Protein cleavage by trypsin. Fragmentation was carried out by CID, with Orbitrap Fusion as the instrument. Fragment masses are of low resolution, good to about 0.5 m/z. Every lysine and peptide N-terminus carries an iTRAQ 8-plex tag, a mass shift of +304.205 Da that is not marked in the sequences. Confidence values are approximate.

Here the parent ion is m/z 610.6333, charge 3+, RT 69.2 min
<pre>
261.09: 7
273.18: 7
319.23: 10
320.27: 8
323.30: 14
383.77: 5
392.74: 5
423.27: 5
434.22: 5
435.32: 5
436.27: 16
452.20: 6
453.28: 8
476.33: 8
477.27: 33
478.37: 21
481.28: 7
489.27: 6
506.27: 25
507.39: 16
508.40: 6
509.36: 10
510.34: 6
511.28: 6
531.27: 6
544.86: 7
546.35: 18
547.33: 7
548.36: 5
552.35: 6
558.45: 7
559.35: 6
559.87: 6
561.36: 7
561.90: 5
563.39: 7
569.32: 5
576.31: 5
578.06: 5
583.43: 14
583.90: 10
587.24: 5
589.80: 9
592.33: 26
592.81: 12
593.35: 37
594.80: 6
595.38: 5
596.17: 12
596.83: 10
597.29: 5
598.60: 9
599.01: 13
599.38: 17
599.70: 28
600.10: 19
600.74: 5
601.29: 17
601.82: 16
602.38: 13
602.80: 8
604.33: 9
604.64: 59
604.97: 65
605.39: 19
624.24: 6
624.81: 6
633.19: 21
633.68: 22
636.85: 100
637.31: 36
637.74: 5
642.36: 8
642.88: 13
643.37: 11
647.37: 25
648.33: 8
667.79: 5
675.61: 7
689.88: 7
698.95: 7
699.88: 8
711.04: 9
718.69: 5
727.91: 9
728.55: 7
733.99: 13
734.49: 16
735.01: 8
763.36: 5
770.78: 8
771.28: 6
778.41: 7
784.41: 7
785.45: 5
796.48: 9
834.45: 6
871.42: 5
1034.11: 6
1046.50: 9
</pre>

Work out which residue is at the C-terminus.
R = arginine.

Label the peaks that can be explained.
489.27 [y4], 546.35 [y5 +G], 647.37 [y6 +T], 784.41 [y7 +H], 392.74 [y7++], 871.42 [y8 +S], 436.27 [y8++], 561.36 [y10++ +SY], 698.95 [y13++ +AGF], 434.22 [b1 +E], 796.48 [b5], 1046.50 [b7 +YS], 592.33 [b8++ +H], 642.88 [b9++ +T], 727.91 [b11++ +GL], 778.41 [b5-H2O], 583.43 [b8-H2O++], 477.27 [a2], 604.97 [precursor-H2O+++], 547.33 [y5 isotope], 648.33 [y6 isotope]

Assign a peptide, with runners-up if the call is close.
EAGFSYSHTGLSNR
Confidence in the match: 99%

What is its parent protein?
Phosphatidylinositol 4,5-bisphosphate 3-kinase catalytic subunit alpha isoform (Pik3ca, P42337), residues 503 to 516.